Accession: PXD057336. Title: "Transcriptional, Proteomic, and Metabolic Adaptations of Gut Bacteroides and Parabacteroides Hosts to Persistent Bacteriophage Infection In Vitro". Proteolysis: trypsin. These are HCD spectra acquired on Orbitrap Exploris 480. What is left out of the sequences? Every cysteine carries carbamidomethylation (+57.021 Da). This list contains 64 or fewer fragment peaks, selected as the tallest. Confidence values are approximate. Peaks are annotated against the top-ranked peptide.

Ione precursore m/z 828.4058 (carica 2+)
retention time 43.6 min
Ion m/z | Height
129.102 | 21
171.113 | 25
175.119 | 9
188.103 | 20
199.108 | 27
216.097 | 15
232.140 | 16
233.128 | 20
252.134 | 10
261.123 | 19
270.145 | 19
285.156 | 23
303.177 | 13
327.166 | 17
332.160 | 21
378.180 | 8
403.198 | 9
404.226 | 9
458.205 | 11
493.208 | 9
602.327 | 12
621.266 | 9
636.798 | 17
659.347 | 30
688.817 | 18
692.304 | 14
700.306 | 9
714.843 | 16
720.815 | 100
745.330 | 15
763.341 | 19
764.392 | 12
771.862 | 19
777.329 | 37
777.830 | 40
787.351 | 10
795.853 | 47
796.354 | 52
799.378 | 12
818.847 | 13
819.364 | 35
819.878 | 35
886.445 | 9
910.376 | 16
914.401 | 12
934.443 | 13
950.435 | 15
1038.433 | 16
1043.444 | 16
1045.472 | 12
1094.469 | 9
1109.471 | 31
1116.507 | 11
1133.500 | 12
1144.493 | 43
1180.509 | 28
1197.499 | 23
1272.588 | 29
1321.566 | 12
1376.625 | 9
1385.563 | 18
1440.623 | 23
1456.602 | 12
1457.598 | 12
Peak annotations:
  175.119 y1 +R
  700.306 y5
  799.378 y6 +V
  914.401 y7 +D
  1043.444 y8 +E
  1144.493 y9 +T
  1272.588 y10 +K
  636.798 y10 2+
  714.843 y12 2+ +GV
  771.862 y13 2+ +N
  285.156 b3 +ING
Putative peptide: INGVKTEDVTYTCR
Probability: 0.99
Mass error: -0.9 ppm
Order not fixed by the main ion series: T10-C13
Likely also present: NTPYAAQM[+15.9949]AAQDCAK (2+, m/z 828.36): b2 216.097, y3 378.180, y4 493.208, y5 621.266, y6 692.304, y7 763.341, y8 910.376, y9 1038.433, y10 1109.471, y11 1180.509, y13 1440.623